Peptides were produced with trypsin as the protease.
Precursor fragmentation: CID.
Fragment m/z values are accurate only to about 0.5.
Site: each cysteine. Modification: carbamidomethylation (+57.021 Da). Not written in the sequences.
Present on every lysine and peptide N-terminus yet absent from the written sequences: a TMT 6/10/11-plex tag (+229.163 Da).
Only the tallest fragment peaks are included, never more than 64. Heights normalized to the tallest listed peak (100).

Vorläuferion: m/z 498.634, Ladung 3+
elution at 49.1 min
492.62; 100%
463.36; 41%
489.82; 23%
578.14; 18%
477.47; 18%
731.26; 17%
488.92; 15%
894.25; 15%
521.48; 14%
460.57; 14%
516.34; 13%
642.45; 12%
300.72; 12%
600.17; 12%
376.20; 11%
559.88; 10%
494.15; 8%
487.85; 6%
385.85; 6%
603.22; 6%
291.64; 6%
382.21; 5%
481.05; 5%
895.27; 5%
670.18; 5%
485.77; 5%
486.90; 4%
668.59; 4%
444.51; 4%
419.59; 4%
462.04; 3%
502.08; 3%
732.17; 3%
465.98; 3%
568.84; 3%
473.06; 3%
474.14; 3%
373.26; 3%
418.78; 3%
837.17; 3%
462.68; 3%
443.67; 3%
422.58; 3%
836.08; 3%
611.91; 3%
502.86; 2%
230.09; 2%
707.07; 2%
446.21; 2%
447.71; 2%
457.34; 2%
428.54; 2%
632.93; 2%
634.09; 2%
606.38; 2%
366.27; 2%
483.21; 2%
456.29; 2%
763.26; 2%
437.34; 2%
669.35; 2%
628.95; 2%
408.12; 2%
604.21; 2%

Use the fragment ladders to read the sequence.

Precursor m/z 498.634, charge 3+, neutral mass 1492.880 Da.

y ladder as read from the C-terminus, with water plus a proton (19.018) as the base:
y1 376.20: +357.18 = K(+229.16)
y2 463.36: +87.16 = S
y3 600.17: +136.81 = H
y4 763.26: +163.09 = Y
End of the y ladder to MH+: 730.63 = a stretch of undetermined residues

With a proton (1.007) as the starting point, the b ladder from the N-terminus reads:
b 603.22: +602.21 = a stretch of undetermined residues
b 731.26: +128.04 = Q
b 894.25: +162.99 = Y
The gap from the last b ion to the whole peptide (MH+, less water) is 581.63, which corresponds to a stretch of undetermined residues

What the steps support is [602.21]QYHSK; they leave the rest open.

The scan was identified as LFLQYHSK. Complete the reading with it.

[+229.1629]-LFL accounts for the 602.21 gap (calc. 602.399).
Calculated mass 1492.881 Da; observed 1492.880 Da.

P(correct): 0.99
Marked peaks:
* 300.72 = y_3++
* 376.20 = y_1
* 382.21 = y_4++
* 463.36 = y_2
* 492.62 = prec-H2O+++
* 494.15 = y_6-NH3++ or y_6-H2O++
* 516.34 = b_6++
* 559.88 = b_7++
* 600.17 = y_3
* 603.22 = b_3
* 604.21 = b_3 iso1
* 731.26 = b_4
* 732.17 = b_4 iso1
* 763.26 = y_4
* 894.25 = b_5
* 895.27 = b_5 iso1